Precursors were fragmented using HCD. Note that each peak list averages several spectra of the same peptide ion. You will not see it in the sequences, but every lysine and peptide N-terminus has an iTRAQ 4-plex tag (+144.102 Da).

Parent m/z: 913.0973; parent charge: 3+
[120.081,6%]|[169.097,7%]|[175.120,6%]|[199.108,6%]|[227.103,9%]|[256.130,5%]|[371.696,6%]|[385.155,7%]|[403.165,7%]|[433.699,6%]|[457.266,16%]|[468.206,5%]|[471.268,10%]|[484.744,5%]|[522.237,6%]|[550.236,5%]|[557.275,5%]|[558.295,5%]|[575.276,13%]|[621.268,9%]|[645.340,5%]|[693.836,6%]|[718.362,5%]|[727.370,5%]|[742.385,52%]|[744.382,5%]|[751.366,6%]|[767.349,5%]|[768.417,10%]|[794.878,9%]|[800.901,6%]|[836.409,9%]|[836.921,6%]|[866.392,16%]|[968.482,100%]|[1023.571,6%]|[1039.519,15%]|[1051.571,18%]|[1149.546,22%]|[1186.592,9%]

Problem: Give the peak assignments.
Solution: 175.12: y(1) +R, 471.27: y(5), 558.30: y(6) +S, 742.39: y(8) +PS, 371.70: y(8)++, 968.48: y(10) +PE, 484.74: y(10)++, 1039.52: y(11) +A, 1186.59: y(12) +F, 794.88: y(16)++, 751.37: b(5), 866.39: b(6) +D, 433.70: b(6)++, 1149.55: b(9) +SPV, 575.28: b(9)++, 457.27: b(3)-H3PO4, 768.42: b(6)-H3PO4, 468.21: b(7)-H2O++, 1051.57: b(9)-H3PO4, 693.84: b(12)-H2O++, 727.37: b(13)-H3PO4++, 767.35: b(13)-H2O++, 800.90: b(14)-H3PO4++, 169.10: int. PA, 199.11: int. PE-CO, 227.10: int. PE, 256.13: int. PAS, 403.17: int. PASM(ox), 550.24: int. PASM(ox)F, 621.27: int. PASM(ox)FA, 120.08: imm(F)

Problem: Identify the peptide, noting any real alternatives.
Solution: {"SRS(ph)PVDSPVPASM(ox)FAPEPSSPGAAR": "probable", "S(ph)RSPVDSPVPASM(ox)FAPEPSSPGAAR": "unlikely"}
The site of the modification is ambiguous.

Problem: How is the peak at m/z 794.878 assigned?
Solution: At m/z 794.878: y(16)++, corresponding to the last 16 residues (PASMFAPEPSSPGAAR), charge 2+.

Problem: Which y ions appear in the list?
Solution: y1, y5, y6, y8, y10, y11, y12 and y16.

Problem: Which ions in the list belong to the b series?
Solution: b5, b6 and b9.

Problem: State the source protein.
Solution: GTP-binding protein 1 (Gtpbp1, O08582), residues 6 to 30.